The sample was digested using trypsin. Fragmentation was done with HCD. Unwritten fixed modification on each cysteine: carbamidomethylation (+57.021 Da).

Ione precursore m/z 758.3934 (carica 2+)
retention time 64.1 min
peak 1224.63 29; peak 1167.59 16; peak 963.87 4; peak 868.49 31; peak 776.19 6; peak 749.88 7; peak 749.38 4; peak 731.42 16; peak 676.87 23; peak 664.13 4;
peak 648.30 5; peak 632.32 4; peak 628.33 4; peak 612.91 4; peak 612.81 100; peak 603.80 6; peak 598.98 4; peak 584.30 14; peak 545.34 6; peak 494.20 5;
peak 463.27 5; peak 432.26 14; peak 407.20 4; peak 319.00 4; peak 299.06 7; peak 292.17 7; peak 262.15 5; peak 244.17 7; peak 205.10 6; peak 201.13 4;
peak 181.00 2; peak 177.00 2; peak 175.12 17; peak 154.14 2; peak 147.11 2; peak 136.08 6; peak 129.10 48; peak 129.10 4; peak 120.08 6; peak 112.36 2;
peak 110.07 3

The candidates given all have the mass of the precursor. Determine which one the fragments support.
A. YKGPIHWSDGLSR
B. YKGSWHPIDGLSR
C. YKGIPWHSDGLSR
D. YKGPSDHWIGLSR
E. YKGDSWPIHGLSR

The peptide is YKGPSDHWIGLSR (D). The number of matched b and y ions is 9 for A, 9 for B, 9 for C, 13 for D and 9 for E.

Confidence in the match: 99%
Matched peaks:
| m/z | ion |
|---|---|
| 110.07 | H immonium |
| 136.08 | Y immonium |
| 175.12 | y1 |
| 201.13 | int(LS) |
| 262.15 | y2 |
| 292.17 | b2 |
| 432.26 | y4 |
| 545.34 | y5 |
| 584.30 | y10(2+) |
| 603.80 | y11-18(2+) |
| 612.81 | y11(2+) |
| 648.30 | b6 |
| 676.87 | y12(2+) |
| 731.42 | y6 |
| 749.38 | precursor-18(2+) |
| 749.88 | precursor-17(2+) |
| 868.49 | y7 |
| 1167.59 | y10 |
| 1224.63 | y11 |